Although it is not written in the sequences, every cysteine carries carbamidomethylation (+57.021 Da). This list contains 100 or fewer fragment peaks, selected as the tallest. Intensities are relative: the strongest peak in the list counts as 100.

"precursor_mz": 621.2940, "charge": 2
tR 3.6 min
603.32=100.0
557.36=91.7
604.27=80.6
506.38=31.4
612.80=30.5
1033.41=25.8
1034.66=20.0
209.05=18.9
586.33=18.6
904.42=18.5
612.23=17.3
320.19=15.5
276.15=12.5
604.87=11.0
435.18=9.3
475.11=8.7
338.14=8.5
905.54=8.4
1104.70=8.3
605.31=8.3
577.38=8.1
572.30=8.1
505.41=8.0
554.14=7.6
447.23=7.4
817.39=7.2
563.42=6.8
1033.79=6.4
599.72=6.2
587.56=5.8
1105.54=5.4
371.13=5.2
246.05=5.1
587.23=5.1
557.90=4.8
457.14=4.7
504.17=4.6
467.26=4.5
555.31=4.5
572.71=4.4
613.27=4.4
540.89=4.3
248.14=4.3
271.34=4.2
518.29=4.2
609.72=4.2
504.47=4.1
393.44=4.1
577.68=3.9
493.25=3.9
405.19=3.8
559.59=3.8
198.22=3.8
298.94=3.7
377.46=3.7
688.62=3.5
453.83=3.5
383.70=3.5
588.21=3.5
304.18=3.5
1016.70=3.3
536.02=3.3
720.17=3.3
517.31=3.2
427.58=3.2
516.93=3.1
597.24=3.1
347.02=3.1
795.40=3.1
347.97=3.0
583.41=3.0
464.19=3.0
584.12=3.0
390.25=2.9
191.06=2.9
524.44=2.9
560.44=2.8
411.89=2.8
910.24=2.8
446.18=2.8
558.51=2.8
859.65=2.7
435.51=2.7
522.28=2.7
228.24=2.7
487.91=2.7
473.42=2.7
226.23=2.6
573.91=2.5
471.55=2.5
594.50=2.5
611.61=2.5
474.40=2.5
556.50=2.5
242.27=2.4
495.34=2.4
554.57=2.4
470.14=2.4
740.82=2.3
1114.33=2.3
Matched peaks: 191.06 b(2)-H2O, 209.05 b(2), 276.15 y(2), 320.19 b(3)-H2O, 338.14 b(3), 446.18 y(4), 554.14 b(5), 612.23 precursor-H2O^2, 817.39 y(7), 904.42 y(8), 905.54 y(8) iso1, 1033.41 y(9), 1104.70 y(10), 1105.54 y(10) iso1
Match: HAESEQNVATR (99%)
Modified residues: none
Chemical formula: C49H80N18O20
Calculated mass: 1240.5796 Da
Error: -5.0 ppm
Share of listed intensity explained: 19%
Bond coverage: 7 of 10
Protein's organism: Prymnesium parvum

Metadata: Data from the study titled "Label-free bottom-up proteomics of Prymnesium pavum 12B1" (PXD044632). The sample originates from Prymnesium parvum. Cleaved with trypsin. Recorded with CID fragmentation (instrument: Orbitrap Fusion). Fragments were measured at unit resolution, so match them within 0.5 m/z.